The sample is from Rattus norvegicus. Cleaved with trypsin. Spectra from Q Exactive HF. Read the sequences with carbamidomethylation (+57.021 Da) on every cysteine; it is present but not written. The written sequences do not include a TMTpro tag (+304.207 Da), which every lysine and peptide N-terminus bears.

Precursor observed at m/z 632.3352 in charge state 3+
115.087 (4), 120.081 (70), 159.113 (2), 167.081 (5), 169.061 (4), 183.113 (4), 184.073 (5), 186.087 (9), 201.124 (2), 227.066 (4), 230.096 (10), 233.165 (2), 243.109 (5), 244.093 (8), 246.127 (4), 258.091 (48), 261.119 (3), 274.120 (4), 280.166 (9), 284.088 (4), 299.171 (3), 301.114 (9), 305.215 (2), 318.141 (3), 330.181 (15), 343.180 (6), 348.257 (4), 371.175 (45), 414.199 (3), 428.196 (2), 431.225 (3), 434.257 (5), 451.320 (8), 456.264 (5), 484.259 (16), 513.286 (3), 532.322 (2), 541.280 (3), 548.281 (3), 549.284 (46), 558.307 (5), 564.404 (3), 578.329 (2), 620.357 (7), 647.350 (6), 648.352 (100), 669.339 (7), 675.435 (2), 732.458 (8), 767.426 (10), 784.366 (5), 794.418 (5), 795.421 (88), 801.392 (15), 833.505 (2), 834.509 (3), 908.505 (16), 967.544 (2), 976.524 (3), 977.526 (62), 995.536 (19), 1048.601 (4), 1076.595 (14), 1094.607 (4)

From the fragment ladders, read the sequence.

Converting the precursor at m/z 632.3352 (3+) to neutral mass gives 1893.984 Da.

y series | from C-terminus | start H2O + H+ (19.018):
y2 261.119: +242.101 = a gap that could be N + Q
y3 318.141: +57.022 = G
y4 431.225: +113.084 = L/I
y(n) 801.392: +370.167 = an unresolved gap
Difference between MH+ and the last y ion: 1093.60 = an unresolved gap

The b series is read from the N-terminus and starts from a proton (1.007):
b1 434.257: +433.250 = E with the terminal +304.21
b2 549.284: +115.027 = D
b3 648.352: +99.068 = V
b4 795.421: +147.069 = F
b5 908.505: +113.084 = L/I
b6 995.536: +87.031 = S
b7 1094.607: +99.071 = V

Reading, N- to C-terminus: EDVFLSV{370.167}LG{242.101} (unresolved stretches are given as masses). Each L may be isoleucine.

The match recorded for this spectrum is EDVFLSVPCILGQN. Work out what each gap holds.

PC[+57.0215]I weighs 370.167, for the gap of 370.167.
QN weighs 242.102, for the gap of 242.101.
Its calculated mass is 1893.983 Da, and the precursor gives 1893.984.

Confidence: 0.99
Annotation: 120.081 (immonium F), 183.113 (int LS-H2O), 186.087 (int GQ), 201.124 (int LS), 230.096 (int PC-CO), 243.109 (y2-H2O), 244.093 (y2-NH3), 246.127 (int CI-CO), 258.091 (int PC), 261.119 (y2), 274.120 (int CI), 299.171 (int LGQ), 301.114 (y3-NH3), 305.215 (cleaved tag), 318.141 (y3), 371.175 (int PCI), 414.199 (y4-NH3), 431.225 (y4), 434.257 (b1), 484.259 (int PCIL), 541.280 (int PCILG), 549.284 (b2), 620.357 (a3), 648.352 (b3), 669.339 (int PCILGQ), 767.426 (a4), 784.366 (y7-NH3), 795.421 (b4), 801.392 (y7), 908.505 (b5), 967.544 (a6), 977.526 (b6-H2O), 995.536 (b6), 1076.595 (b7-H2O), 1094.607 (b7)